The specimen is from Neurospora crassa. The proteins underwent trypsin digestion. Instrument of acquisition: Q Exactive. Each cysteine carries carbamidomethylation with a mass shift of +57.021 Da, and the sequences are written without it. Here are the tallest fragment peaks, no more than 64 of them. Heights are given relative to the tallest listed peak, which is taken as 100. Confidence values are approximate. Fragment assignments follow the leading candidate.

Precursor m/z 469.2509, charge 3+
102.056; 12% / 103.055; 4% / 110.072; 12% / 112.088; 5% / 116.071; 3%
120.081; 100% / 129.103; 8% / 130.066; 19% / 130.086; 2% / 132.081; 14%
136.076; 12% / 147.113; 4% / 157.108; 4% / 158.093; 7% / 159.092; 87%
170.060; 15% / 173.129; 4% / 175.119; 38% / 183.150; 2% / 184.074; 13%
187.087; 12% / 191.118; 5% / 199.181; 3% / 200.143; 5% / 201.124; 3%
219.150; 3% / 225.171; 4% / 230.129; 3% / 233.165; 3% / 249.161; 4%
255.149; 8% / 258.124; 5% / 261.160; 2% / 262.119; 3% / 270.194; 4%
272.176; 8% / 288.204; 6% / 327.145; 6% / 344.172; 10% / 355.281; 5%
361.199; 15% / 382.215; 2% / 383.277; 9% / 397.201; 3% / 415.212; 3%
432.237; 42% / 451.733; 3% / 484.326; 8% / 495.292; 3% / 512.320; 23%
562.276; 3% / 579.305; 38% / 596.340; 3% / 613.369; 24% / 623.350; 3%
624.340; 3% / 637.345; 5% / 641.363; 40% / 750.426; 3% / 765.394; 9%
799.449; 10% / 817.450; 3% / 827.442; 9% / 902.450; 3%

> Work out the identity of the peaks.
175.119 y1 +R, 361.199 y2 +W, 432.237 y3 +A, 579.305 y4 +F, 270.194 b2 +RL, 383.277 b3 +L, 512.320 b4 +E, 641.363 b5 +E, 827.442 b6 +W, 157.108 y1-H2O, 158.093 y1-NH3, 344.172 y2-NH3, 415.212 y3-NH3, 562.276 y4-NH3, 495.292 b4-NH3, 623.350 b5-H2O, 624.340 b5-NH3, 355.281 a3, 484.326 a4, 613.369 a5, 799.449 a6, 230.129 int(AW-CO), 258.124 int(AW), 102.056 immonium E, 112.088 immonium R-NH3, 120.081 immonium F, 159.092 immonium W

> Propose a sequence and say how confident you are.
1) RLLEEWFAWR (99%)

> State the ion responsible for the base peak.
Assignment for m/z 120.081: immonium F, i.e. the immonium ion of phenylalanine.

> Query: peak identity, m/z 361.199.
The signal at m/z 361.199 corresponds to y2, namely the last 2 residues (WR), charge 1+.

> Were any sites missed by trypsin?
1 skipped, after R1.